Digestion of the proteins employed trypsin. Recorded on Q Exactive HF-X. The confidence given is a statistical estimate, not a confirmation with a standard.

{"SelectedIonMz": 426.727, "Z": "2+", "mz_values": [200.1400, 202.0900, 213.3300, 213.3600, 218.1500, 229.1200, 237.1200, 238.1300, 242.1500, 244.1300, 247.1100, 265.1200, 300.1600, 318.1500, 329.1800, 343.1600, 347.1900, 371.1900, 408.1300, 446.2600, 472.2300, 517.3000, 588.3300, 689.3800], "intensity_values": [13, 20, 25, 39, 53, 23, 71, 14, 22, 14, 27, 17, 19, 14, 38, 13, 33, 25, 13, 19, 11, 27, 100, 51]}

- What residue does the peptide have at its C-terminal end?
  Lysine (K).

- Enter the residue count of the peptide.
  8 residues in total.

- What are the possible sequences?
  YTAAVEAK, secure, 99%

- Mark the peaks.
  y6 at 588.33, a2 at 237.12, y2 at 218.15, y7 at 689.38, y3-H2O at 329.18, y3 at 347.19, y5 at 517.30, b2-H2O at 247.11, int. AAVE at 371.19, int. VE at 229.12, int. AAV at 242.15, y4 at 446.26, b2 at 265.12, b3-H2O at 318.15, int. TAA at 244.13, y2-H2O at 200.14